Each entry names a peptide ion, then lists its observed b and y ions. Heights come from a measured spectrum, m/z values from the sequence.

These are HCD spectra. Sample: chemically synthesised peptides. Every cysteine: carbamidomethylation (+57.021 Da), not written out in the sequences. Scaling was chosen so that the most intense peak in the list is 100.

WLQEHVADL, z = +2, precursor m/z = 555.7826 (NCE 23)
132.102	23	y1
247.129	58	y2
300.171	56	b2
318.166	11	y3
347.669	2	b5²⁺
397.203	9	b6²⁺
406.201	3	y7²⁺
417.234	5	y4
428.229	9	b3
432.722	12	b7²⁺
462.743	2	y8²⁺
490.235	82	b8²⁺
554.293	12	y5
557.272	4	b4
683.336	19	y6
694.331	9	b5
793.399	36	b6
811.394	100	y7
864.436	38	b7
924.479	33	y8
979.463	32	b8

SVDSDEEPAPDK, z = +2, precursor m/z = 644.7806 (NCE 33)
147.113	9	y1
187.108	56	b2
262.140	6	y2
302.135	16	b3
359.193	74	y3
389.167	2	b4
430.230	6	y4
527.282	69	y5
656.325	14	y6
785.368	14	y7
900.395	17	y8
987.427	30	y9
1102.453	100	y10

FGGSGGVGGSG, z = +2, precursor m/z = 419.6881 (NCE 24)
163.071	100	y2
205.097	32	b2
220.093	24	y3
277.114	37	y4
463.194	21	b6
562.262	43	b7
676.305	34	b9